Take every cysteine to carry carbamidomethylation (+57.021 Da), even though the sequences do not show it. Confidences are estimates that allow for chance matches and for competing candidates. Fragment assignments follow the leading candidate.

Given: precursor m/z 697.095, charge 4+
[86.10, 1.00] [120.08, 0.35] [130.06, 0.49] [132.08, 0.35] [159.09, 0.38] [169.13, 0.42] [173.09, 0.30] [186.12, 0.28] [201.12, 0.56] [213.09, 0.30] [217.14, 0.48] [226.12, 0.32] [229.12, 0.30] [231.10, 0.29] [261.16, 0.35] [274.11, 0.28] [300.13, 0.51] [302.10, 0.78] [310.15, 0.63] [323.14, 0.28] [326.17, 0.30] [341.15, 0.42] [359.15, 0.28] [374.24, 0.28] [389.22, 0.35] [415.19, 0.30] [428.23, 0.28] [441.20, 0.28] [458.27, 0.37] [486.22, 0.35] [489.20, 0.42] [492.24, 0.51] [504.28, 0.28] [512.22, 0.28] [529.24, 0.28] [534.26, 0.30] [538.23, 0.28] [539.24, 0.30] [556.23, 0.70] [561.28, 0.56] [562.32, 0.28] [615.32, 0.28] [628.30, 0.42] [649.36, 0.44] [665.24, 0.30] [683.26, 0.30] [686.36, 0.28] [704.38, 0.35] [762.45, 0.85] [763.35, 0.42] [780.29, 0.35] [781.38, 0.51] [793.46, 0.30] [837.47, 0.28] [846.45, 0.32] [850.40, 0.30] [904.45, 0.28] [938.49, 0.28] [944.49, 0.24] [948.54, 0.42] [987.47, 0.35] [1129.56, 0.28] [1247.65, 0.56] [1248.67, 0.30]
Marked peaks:
86.10 → imm. L/I
120.08 → imm. F
159.09 → imm. W
231.10 → b2
261.16 → y2
326.17 → int PDL
341.15 → b3-H2O
374.24 → y3
389.22 → int IQF
428.23 → int WIQ
504.28 → y4-NH3
615.32 → y10-H2O²⁺
649.36 → y5
762.45 → y6
763.35 → b7-H2O
781.38 → b7
948.54 → y7
1247.65 → y10
Best candidate: ETQPPDLPTTALGGCPSDWIQFLNK 0.90
Calculated mass: 2784.3429 Da
Cleavages seen: 8 of 24
Source protein: C-type mannose receptor 2 (MRC2, Q9UBG0)
Position in protein: 958-982
Measured neutral mass: 2784.351 Da
Stretches of unproven order: E1-T2, Q3-L7, P8-C15, P16-D18, Q21-F22, N24-K25

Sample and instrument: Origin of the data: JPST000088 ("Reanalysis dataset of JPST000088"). Source organism: Homo sapiens. Digestion: trypsin. What were the spectra measured on? TripleTOF 5600.